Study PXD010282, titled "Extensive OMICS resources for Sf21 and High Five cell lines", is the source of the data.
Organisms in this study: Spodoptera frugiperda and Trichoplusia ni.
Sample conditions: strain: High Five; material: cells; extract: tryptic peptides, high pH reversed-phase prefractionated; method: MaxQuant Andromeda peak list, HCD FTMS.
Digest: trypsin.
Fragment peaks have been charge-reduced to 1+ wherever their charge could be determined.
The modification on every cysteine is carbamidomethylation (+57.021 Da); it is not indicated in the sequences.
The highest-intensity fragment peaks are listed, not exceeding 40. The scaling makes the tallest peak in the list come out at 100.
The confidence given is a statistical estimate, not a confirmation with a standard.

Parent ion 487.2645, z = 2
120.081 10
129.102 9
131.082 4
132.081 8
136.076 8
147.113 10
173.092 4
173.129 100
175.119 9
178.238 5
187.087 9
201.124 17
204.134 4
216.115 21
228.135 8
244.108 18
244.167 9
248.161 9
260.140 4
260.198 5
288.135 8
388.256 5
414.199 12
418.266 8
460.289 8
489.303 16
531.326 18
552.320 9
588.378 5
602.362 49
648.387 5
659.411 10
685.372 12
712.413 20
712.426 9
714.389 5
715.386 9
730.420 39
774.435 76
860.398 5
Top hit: GWQAATLAR
Certainty: secure, 99%
Molecular formula: C43H68N14O12; Precursor mass error: +0.3 ppm; Bond coverage: 5 of 8; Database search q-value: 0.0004; Neutral mass: 972.514 Da; Order not shown by the fragments: G1-W2, T6-A8
Peaks accounted for:
175.119 → y1
216.115 → a2
244.108 → b2
460.289 → y4
531.326 → y5
602.362 → y6
712.413 → y7-H2O
730.420 → y7